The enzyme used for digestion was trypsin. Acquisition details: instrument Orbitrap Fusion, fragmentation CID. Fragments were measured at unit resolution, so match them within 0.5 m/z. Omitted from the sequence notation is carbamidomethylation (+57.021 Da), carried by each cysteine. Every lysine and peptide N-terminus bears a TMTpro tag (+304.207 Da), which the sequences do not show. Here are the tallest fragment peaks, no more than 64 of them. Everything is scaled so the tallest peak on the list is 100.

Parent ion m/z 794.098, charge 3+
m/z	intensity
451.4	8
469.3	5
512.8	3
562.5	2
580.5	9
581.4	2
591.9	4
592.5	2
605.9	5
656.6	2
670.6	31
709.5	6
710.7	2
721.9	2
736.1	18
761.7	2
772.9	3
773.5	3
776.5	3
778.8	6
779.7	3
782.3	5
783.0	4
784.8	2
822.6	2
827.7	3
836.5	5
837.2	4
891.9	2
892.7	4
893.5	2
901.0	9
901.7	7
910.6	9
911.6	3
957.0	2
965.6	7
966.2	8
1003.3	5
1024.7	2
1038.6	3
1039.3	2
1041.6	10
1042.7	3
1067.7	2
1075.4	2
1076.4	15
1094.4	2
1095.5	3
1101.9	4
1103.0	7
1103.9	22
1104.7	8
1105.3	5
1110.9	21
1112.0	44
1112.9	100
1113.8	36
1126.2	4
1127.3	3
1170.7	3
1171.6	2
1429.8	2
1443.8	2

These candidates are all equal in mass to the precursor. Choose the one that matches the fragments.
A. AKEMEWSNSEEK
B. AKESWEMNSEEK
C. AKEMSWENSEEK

Answer: B (AKESWEMNSEEK).

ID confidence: confident
Ions assigned: 451.4 (y1); 580.5 (y2); 709.5 (y3); 910.6 (y5); 1041.6 (y6); 1170.7 (y7); 1443.8 (y9); 1003.3 (y11++); 1024.7 (b4); 605.9 (b5++); 670.6 (b6++); 736.1 (b7++); 836.5 (b9++); 901.0 (b10++); 965.6 (b11++); 562.5 (y2-H2O); 581.4 (y2 iso1); 710.7 (y3 iso1); 911.6 (y5 iso1); 1042.7 (y6 iso1); 1171.6 (y7 iso1)